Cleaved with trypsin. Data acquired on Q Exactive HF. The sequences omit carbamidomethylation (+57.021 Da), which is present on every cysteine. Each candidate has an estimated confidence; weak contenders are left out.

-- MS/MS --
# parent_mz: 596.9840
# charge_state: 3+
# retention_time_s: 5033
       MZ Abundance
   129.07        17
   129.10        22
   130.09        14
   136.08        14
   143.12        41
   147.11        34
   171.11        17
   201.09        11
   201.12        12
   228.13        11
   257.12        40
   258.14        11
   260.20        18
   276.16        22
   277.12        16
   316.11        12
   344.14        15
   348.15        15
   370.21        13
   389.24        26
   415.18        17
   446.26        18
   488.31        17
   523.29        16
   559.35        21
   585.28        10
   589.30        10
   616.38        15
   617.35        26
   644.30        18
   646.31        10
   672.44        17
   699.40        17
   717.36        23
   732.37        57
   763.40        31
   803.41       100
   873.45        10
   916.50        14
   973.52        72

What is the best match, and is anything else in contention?
GAQIFEAVGLADEVIEK (high, 99%)

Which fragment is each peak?
129.07: b2
129.10: y1-H2O
130.09: y1-NH3
143.12: int(AV-CO)
147.11: y1
171.11: int(AV)
201.09: int(EA)
228.13: int(AVG)
257.12: b3
258.14: y2-H2O
276.16: y2
277.12: int(FE)
316.11: int(ADE)
344.14: int(DEV)
348.15: int(FEA)
370.21: b4
389.24: y3
415.18: int(ADEV)
488.31: y4
617.35: y5
646.31: b6
717.36: b7
732.37: y6
803.41: y7
873.45: b9
916.50: y8
973.52: y9